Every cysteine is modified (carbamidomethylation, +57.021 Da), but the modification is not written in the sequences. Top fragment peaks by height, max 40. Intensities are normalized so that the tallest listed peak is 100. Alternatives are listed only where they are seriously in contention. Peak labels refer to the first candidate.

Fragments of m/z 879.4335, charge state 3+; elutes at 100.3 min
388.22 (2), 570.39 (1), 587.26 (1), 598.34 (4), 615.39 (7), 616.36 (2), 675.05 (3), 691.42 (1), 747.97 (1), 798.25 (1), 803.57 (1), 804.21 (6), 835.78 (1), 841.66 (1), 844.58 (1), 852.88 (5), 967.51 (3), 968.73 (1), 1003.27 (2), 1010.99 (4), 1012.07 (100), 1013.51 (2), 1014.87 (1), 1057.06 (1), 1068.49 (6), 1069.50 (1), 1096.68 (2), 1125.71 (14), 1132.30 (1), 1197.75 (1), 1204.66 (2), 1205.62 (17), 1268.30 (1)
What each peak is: no ion series assigned
Suggested sequence: unknown
Measured neutral mass: 2635.279 Da

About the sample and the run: The sample was taken from Gallus gallus. Experimental condition: strain: Lohmann Tradition laying hens; material: egg vitelline membrane; time: 28 days storage; treatment: storage at 20 °C. Enzyme: trypsin. MS used: LTQ Orbitrap Velos. Fragment m/z values are accurate only to about 0.5.